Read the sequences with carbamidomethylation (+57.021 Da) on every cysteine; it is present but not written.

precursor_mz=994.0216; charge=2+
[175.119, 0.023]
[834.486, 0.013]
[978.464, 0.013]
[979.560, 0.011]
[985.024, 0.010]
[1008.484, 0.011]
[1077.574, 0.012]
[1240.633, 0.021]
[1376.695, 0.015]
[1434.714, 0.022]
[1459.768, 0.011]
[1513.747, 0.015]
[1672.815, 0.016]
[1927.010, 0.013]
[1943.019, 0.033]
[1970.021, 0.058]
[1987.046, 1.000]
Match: LREEFGFEGTPIHISVR (strong)
Calculated monoisotopic mass: 1986.0323 Da; Precursor mass error: -1.8 ppm; Share of listed intensity explained: 85%; Backbone bonds with an ion: 5 of 16; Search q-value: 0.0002; Protein match: GTPase Der (der, A0ABY3ZAF7); Protein's organism: Streptomyces rimosus; Measured neutral mass: 1986.029 Da
Matched peaks: 175.119 y1, 979.560 y9, 985.024 precursor-H2O 2+, 1008.484 b8, 1376.695 b12, 1459.768 y13, 1513.747 b13, 1987.046 precursor

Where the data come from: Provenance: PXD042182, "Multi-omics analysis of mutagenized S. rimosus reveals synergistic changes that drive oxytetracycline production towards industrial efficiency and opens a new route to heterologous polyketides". The sample material stems from Streptomyces rimosus subsp. rimosus. Experimental condition: material: cells. The protease here was trypsin. Data were collected on Q Exactive HF. These are deconvoluted peaks, so an ion of higher charge, the precursor included, can appear at its 1+ m/z.